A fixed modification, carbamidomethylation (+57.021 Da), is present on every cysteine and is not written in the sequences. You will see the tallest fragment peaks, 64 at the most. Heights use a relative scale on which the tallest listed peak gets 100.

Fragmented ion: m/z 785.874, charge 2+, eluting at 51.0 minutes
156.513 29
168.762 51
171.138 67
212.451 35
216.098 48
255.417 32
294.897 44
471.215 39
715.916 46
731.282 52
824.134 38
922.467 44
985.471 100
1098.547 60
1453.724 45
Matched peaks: y8 985.471; y9 1098.547; b2 216.098
Possible peptides:
* NTQEIFDTM(ox)LSQK (prob. 90%)
Modified residues: oxidation on M9 | Matched intensity: 28% | Source protein: Condensin-2 complex subunit G2, putative (PBANKA_1312000, A0A509APC4) | Position in protein: 1163-1175 | Protein's organism: Plasmodium berghei | Order not shown by the fragments: N1-T2, Q3-E4, F6-K13

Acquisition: The sample is from Plasmodium berghei ANKA. Recorded for this sample: strain: ANKA. Digest: trypsin. Mass spectrometer used: Orbitrap Fusion Lumos.